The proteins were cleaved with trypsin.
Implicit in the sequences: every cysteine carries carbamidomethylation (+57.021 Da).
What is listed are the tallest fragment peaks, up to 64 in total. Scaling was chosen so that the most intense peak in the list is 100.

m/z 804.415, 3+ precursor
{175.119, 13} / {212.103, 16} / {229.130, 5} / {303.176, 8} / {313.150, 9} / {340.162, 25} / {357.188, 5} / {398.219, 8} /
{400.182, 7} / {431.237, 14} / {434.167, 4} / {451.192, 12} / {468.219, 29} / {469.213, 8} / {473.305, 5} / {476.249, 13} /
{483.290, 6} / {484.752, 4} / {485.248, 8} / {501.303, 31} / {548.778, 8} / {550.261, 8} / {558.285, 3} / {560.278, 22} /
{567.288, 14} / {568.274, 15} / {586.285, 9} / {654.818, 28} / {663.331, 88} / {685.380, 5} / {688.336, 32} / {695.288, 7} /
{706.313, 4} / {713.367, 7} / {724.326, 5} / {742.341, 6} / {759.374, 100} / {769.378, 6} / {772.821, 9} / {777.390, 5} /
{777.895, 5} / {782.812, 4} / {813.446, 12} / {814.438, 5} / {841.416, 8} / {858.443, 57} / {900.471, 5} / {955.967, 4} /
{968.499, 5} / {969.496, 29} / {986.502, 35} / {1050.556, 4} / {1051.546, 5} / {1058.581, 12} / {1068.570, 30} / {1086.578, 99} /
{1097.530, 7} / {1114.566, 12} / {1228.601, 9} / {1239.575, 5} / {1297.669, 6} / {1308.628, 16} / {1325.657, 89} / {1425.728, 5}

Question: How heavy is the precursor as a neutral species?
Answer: Subtract 1.00728 from the m/z and multiply the result by 3: 2410.223 Da.

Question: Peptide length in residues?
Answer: Residues: 22.

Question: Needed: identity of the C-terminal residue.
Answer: Arginine (R).

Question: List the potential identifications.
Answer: KVTTAPSQSSVPNQQVAQEQQR (99%)

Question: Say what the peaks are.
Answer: 759.37 (y(6)+); 1086.58 (b(11)+); 1325.66 (y(11)+); 663.33 (y(11)++); 858.44 (y(7)+); 986.50 (y(8)+); 688.34 (y(5)+); 501.30 (b(5)+); 1068.57 (b(11)-H2O+); 969.50 (b(10)-H2O+); 468.22 (int PNQQ); 654.82 (y(11)-NH3++); 340.16 (int PNQ); 560.28 (y(4)+); 212.10 (int PN); 1308.63 (y(11)-NH3+); 567.29 (int PNQQV); 431.24 (y(3)+); 175.12 (y(1)+); 1058.58 (a(11)+); 813.45 (b(8)+); 1114.57 (y(9)+); 313.15 (int PSQ); 1228.60 (y(10)+); 586.29 (int PSQSSV); 485.25 (b(10)-H2O++); 548.78 (y(9)-H2O++); 398.22 (b(8)-H2O++); 303.18 (y(2)+); 841.42 (y(7)-NH3+); 1097.53 (y(9)-NH3+); 713.37 (b(14)++); 400.18 (int PSQS); 742.34 (y(6)-NH3+); 483.29 (b(5)-H2O+); 1297.67 (b(13)+); 473.31 (a(5)+); 685.38 (b(7)+); 1425.73 (b(14)+); 777.90 (b(15)++ isotope); 777.39 (b(15)++); 900.47 (b(9)+); 968.50 (y(8)-H2O+); 955.97 (y(17)++); 484.75 (y(8)-H2O++)

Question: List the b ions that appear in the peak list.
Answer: b5, b7, b8, b9, b11, b13, b14 and b15.

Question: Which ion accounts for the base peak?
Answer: m/z 759.374 represents y(6)+, namely the last 6 residues (AQEQQR), charge 1+.